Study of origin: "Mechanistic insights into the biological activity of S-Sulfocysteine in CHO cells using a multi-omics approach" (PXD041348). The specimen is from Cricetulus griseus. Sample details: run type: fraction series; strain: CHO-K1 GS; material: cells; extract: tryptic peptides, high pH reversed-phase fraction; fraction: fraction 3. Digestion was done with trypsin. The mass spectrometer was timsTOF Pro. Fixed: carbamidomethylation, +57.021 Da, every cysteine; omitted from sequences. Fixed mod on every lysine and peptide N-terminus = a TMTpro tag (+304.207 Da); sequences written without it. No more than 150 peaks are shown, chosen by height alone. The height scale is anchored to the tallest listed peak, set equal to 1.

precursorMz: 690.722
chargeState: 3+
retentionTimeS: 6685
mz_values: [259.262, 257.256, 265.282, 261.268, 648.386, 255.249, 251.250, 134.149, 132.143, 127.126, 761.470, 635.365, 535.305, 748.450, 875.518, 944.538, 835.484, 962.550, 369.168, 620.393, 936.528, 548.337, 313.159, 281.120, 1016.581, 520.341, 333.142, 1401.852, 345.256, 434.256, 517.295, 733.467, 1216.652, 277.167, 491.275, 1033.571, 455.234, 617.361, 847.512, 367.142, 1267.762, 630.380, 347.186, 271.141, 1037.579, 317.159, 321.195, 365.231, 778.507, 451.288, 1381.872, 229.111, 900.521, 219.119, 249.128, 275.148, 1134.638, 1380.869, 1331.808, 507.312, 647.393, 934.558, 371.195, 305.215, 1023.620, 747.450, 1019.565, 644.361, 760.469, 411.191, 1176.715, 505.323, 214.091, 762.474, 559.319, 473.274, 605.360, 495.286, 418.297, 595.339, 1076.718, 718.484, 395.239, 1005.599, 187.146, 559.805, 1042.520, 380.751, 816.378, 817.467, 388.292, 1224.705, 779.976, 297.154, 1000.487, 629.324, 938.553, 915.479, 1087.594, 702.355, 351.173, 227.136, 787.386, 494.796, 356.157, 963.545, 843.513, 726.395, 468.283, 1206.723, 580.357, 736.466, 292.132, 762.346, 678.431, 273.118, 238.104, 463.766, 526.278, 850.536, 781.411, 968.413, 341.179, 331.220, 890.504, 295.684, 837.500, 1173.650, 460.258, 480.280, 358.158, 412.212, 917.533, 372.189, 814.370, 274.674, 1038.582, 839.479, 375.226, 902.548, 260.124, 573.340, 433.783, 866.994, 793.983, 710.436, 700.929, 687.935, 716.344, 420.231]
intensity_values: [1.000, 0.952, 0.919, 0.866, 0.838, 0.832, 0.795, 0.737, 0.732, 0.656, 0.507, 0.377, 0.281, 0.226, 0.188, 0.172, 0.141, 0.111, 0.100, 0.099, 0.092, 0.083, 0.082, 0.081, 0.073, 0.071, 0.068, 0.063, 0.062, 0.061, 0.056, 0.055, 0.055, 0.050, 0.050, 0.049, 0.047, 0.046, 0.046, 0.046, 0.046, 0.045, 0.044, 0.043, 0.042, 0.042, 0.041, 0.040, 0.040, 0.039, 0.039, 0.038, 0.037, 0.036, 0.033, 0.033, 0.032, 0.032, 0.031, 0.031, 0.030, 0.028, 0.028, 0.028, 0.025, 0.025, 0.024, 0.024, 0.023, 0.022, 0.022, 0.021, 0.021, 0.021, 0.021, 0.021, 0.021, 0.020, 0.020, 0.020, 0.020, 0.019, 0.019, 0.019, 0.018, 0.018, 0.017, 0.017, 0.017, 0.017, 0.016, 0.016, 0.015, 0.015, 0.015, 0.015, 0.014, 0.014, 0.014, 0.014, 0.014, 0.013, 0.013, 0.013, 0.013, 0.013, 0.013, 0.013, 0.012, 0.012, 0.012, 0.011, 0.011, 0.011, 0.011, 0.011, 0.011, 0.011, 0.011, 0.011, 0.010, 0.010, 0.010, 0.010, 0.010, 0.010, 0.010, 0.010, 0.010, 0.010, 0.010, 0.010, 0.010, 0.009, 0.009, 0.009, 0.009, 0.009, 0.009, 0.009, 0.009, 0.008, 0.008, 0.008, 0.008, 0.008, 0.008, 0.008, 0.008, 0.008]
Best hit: ETLLNSATTSLN[Ammonia-loss]SK
Confidence: 75%
Other candidates: none close
Ion assignments: 127.126 reporter | 132.143 reporter | 134.149 reporter | 260.124 internal SAT | 273.118 internal NSA | 305.215 cleaved tag | 434.256 b1 | 460.258 y6-17(2+) | 507.312 a2 | 517.295 b2-18 | 520.341 y2-18 | 535.305 b2 | 617.361 y3-18 | 620.393 a3 | 630.380 b3-18 | 635.365 y3 | 648.386 b3 | 748.450 y4 | 761.470 b4 | 762.474 b4 M+1 | 817.467 y5-18 | 835.484 y5 | 875.518 b5 | 936.528 y6 | 944.538 b6-18 | 962.550 b6 | 963.545 b6 M+1 | 1019.565 y7-18 | 1033.571 b7 | 1037.579 y7 | 1038.582 y7 M+1 | 1134.638 b8